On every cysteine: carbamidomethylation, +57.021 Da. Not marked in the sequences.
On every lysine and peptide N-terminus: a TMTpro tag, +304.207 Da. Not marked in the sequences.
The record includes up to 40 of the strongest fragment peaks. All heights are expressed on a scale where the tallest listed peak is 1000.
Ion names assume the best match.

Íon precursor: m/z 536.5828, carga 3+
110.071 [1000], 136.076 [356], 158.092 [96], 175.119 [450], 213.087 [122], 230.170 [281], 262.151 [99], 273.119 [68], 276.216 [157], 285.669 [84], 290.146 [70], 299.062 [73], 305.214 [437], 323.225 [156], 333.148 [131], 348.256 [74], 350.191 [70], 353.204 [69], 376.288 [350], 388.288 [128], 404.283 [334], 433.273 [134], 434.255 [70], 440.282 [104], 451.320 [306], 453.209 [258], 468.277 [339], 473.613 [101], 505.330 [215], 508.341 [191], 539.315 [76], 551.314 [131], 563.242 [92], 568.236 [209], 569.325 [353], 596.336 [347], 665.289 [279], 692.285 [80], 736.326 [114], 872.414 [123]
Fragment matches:
mz,ion
136.076,immonium Y
158.092,y1-NH3
175.119,y1
273.119,y2-NH3
290.146,y2
305.214,tag ion
333.148,y5++
440.282,a1
453.209,y3
468.277,b1
551.314,b2-H2O
568.236,y4
569.325,b2
665.289,y5
736.326,y6
872.414,b5
Rank 1: YTMGDAPDYDR
Match confidence: confident
Also possible: -
Monoisotopic mass: 1606.7258 Da
Intensity explained: 43%
Bonds covered: 8 of 10
Observed mass: 1606.727 Da
Order taken from the database: M3-D5

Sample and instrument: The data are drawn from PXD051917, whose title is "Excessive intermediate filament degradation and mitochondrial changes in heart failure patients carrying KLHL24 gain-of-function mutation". In terms of species, the sample is from Homo sapiens. The protease here was trypsin. Fragmentation by HCD; spectra measured on Orbitrap Exploris 480.